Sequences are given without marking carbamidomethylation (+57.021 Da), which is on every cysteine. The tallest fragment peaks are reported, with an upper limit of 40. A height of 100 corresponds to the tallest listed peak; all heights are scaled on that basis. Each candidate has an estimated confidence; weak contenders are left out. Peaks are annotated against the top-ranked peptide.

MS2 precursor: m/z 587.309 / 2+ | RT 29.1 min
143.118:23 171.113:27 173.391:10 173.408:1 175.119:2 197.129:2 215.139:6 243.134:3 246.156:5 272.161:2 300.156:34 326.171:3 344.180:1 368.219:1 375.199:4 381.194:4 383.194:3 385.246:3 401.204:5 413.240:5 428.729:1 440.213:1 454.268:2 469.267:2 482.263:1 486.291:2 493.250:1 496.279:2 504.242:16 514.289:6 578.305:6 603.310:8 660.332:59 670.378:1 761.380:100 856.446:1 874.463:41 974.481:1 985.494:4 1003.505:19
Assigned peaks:
| m/z | ion |
|---|---|
| 143.118 | a2 |
| 171.113 | b2 |
| 175.119 | y1 |
| 197.129 | int IT-H2O |
| 215.139 | int IT |
| 243.134 | int LE |
| 246.156 | y2 |
| 272.161 | a3 |
| 300.156 | b3 |
| 326.171 | int EIT-H2O |
| 344.180 | int EIT |
| 375.199 | y3 |
| 381.194 | y7++ |
| 385.246 | a4 |
| 401.204 | int EITG |
| 413.240 | b4 |
| 428.729 | y8-H2O++ |
| 486.291 | a5 |
| 493.250 | y9-H2O++ |
| 496.279 | b5-H2O |
| 504.242 | y4 |
| 514.289 | b5 |
| 578.305 | precursor-H2O++ |
| 603.310 | y5 |
| 660.332 | y6 |
| 670.378 | b7 |
| 761.380 | y7 |
| 856.446 | y8-H2O |
| 874.463 | y8 |
| 985.494 | y9-H2O |
| 1003.505 | y9 |
Candidates:
1. GLEITGVEEAR (prob. 99%)
Mods: none
Chemical formula: C49H84N14O19
Calculated monoisotopic mass: 1172.6037 Da
Share of listed intensity explained: 95%
Backbone bonds with an ion: 9 of 10
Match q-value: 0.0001
Neutral mass: 1172.603 Da

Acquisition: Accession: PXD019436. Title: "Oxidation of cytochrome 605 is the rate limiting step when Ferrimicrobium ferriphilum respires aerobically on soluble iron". Biological source: Ferrimicrobium acidiphilum DSM 19497. Sample details: run type: fraction series; strain: DSM 19497; material: cells; fraction: basic reverse phase fraction 04. Protease used: trypsin. Spectra were acquired by HCD fragmentation; the instrument was Orbitrap Fusion.